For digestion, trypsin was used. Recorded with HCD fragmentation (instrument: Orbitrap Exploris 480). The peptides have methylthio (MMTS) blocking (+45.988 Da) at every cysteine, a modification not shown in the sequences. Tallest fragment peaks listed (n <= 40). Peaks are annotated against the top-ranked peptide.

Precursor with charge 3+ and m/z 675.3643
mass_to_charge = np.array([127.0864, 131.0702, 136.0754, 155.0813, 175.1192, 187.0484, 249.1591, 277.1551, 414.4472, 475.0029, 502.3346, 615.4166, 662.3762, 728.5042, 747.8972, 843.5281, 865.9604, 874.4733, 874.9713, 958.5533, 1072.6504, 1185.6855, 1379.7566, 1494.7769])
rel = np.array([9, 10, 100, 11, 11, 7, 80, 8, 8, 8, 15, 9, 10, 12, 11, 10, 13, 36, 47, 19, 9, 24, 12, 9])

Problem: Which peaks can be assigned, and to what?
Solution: 175.1192 (y1 +R) | 502.3346 (y4 +TIL) | 615.4166 (y5 +I) | 728.5042 (y6 +L) | 843.5281 (y7 +D) | 958.5533 (y8 +D) | 1185.6855 (y10 +NL) | 1379.7566 (y12 +GH) | 1494.7769 (y13 +D) | 747.8972 (y13^2) | 874.4733 (y16^2 +GPV) | 277.1551 (b2 +YI) | 865.9604 (y16-17^2) | 249.1591 (a2) | 127.0864 (int(GP-28)) | 155.0813 (int(GP)) | 136.0754 (imm Y) | 874.9713 (y16^2 13C)

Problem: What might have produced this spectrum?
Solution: YIGPVDGHNLDDLITILR
Conf.: 99%
Next best: none found

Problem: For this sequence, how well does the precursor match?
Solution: The theoretical m/z is 675.3652, which gives an error of -1.4 ppm.